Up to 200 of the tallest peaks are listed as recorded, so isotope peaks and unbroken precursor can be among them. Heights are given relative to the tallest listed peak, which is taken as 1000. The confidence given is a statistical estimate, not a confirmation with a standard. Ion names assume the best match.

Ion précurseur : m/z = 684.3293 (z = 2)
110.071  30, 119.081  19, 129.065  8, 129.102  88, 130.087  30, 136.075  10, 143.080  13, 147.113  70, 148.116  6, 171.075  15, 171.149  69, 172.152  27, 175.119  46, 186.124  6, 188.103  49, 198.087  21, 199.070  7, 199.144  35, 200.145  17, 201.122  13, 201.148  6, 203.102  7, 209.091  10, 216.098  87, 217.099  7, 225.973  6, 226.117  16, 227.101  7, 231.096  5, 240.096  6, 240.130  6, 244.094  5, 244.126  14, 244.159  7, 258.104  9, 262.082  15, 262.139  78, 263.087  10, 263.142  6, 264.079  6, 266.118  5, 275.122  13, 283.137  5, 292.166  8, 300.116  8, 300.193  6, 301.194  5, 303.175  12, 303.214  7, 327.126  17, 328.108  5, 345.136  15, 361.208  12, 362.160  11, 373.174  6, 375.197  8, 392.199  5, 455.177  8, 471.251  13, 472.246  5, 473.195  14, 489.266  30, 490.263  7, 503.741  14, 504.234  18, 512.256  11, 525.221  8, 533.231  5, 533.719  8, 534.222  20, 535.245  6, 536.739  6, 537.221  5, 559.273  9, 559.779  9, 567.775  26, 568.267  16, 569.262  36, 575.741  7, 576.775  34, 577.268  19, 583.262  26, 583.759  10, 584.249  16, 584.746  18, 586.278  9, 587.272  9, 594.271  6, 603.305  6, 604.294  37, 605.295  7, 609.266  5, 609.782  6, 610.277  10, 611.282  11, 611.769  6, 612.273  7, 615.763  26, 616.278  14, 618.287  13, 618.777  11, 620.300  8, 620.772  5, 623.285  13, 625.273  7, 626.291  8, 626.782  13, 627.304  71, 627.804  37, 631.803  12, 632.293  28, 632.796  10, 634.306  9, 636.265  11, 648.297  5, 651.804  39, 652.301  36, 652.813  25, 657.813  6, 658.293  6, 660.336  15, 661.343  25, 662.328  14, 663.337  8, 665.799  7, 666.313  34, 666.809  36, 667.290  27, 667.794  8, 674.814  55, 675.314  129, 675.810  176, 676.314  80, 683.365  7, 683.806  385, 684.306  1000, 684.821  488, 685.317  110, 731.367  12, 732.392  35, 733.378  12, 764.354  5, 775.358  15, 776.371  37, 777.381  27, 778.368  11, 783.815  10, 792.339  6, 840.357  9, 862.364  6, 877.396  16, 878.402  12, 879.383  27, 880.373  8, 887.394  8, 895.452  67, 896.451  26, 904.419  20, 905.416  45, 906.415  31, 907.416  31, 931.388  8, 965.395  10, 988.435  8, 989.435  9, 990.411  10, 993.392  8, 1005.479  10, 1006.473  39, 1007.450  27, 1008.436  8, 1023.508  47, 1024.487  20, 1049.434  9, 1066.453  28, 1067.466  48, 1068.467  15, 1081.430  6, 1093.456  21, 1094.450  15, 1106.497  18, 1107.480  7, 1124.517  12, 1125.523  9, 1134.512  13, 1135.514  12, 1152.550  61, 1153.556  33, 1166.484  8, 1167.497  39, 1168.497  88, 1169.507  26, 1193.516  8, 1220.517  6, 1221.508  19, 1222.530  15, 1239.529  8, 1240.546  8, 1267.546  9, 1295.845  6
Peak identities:
ion	m/z
precursor-NH3^2+	675.810
precursor-H2O^2+	675.314
y1-H2O	129.102
b2	216.098
precursor-NH3^2+ 13C	676.314
y2	262.139
y10^2+	627.304
y1	147.113
y7	895.452
y9	1152.550
a2	188.103
y8	1023.508
y8-NH3	1006.473
y10^2+ 13C	627.804
y5	604.294
y6	732.392
y9^2+	576.775
y9 13C	1153.556
y1-NH3	130.087
y4	489.266
b8	1007.450
b7	879.383
y9-H2O^2+	567.775
y7 13C	896.451
b2-H2O	198.087
b9	1106.497
b3-H2O	327.126
y9-NH3^2+	568.267
b3	345.136
b4	473.195
y8-NH3^2+	503.741
y2-H2O	244.126
y4-H2O	471.251
y3	361.208
b5	636.265
y8^2+	512.256
b8-NH3	990.411
imm Y	136.075
y5-H2O	586.278
b8-H2O	989.435
y5-NH3	587.272
internal YK	292.166
y5 13C	605.295
b2-NH3	199.070
b2 13C	217.099
internal TE-CO	203.102
y2 13C	263.142
y1 13C	148.116
b7-NH3	862.364
internal TE	231.096
b6	764.354
internal DQ	244.094
b3-NH3	328.108
y4-NH3	472.246
Call: NTEQYKDQVDK
Confidence in the match: 0.99
Matched intensity: 29%
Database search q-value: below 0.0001

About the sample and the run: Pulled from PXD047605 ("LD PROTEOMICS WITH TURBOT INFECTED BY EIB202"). The material is from Scophthalmus maximus. Sample details: material: liver lipid droplets; time: 48 hours post-injection; treatment: PBS injection (control). The digest was prepared with trypsin. Which instrument and fragmentation? Q Exactive HF and HCD.